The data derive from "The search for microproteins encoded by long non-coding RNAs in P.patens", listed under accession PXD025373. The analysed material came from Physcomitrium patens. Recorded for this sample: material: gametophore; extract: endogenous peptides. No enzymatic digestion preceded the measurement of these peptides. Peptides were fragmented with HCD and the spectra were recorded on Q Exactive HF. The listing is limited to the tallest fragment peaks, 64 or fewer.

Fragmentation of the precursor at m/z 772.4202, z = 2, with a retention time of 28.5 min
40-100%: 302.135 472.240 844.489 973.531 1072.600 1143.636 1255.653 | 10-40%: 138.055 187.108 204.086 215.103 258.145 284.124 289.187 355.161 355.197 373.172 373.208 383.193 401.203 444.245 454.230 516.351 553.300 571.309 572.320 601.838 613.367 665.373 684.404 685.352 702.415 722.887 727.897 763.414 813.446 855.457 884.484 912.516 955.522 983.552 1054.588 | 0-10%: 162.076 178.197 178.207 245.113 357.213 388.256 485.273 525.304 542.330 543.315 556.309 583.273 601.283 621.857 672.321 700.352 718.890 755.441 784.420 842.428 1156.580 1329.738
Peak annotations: 289.187 (y3 +KAA), 388.256 (y4 +V), 516.351 (y5 +K), 702.415 (y7 +GE), 844.489 (y9 +AA), 973.531 (y10 +E), 1072.600 (y11 +V), 1143.636 (y12 +A), 572.320 (y12^2), 621.857 (y13^2 +V), 1329.738 (y14 +S), 665.373 (y14^2), 722.887 (y15^2 +D), 215.103 (b2 +VD), 302.135 (b3 +S), 401.203 (b4 +V), 472.240 (b5 +A), 571.309 (b6 +V), 700.352 (b7 +E), 842.428 (b9 +AA), 1156.580 (b12 +GEK), 1255.653 (b13 +V), 727.897 (b15^2 +KA), 684.404 (y7-H2O), 755.441 (y8-H2O), 955.522 (y10-H2O), 1054.588 (y11-H2O), 284.124 (b3-H2O), 383.193 (b4-H2O), 454.230 (b5-H2O), 553.300 (b6-H2O), 718.890 (b15-H2O^2), 187.108 (a2), 373.208 (a4), 444.245 (a5), 543.315 (a6), 763.414 (prec-H2O^2), 258.145 (int EK), 357.213 (int EKV), 373.172 (int DSVA)
Rank 1: VDSVAVEAAGEKVKAA
Posterior probability: 0.99
Other possibilities: nothing close
PTMs: none
Elemental formula: C66H114N18O24
Calculated monoisotopic mass: 1542.8253 Da
Cleavages seen: 12 of 15
Source protein: Rhodanese domain-containing protein (LOC112273511, A0A2K1IV25)
Location: 383-398
Species: Physcomitrium patens
Precursor neutral mass: 1542.826 Da
Stretches of unproven order: G10-E11, K14-A15